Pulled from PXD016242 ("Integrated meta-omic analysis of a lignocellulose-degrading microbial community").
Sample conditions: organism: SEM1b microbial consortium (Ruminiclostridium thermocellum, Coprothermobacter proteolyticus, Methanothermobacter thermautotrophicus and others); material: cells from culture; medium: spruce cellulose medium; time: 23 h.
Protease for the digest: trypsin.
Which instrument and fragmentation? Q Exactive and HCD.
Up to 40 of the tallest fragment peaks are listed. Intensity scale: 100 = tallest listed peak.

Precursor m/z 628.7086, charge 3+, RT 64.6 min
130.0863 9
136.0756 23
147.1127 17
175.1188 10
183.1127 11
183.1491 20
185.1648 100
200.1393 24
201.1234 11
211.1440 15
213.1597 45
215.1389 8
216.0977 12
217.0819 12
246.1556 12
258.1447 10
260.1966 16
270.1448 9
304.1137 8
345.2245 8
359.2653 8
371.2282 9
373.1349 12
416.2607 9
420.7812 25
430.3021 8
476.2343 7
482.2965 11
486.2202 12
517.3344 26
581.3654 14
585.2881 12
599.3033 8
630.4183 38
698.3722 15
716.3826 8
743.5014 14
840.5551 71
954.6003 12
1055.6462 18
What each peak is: 147.11 -> y1, 260.20 -> y2, 359.27 -> y3, 430.30 -> y4, 517.33 -> y5, 630.42 -> y6, 743.50 -> y7, 840.56 -> y8, 420.78 -> y8++, 954.60 -> y9, 1055.65 -> y10, 213.16 -> b2, 716.38 -> b7, 130.09 -> y1-NH3, 585.29 -> b6-H2O, 698.37 -> b7-H2O, 185.16 -> a2, 183.11 -> int(VT-H2O), 183.15 -> int(PL-CO), 201.12 -> int(VT), 211.14 -> int(PL), 215.14 -> int(LT), 216.10 -> int(TN), 217.08 -> int(TD), 258.14 -> int(SAV), 304.11 -> int(TDS), 371.23 -> int(LSAV), 482.30 -> int(PLLSA), 581.37 -> int(PLLSAV)
Proposed peptide: LVTDSSLLTNPLLSAVIK 99%
Chemical formula: C85H150N20O27
Explained intensity: 81%
Cleavages seen: 12 of 17
Observed mass: 1883.104 Da
Order taken from the database: L1-V2, T3-L7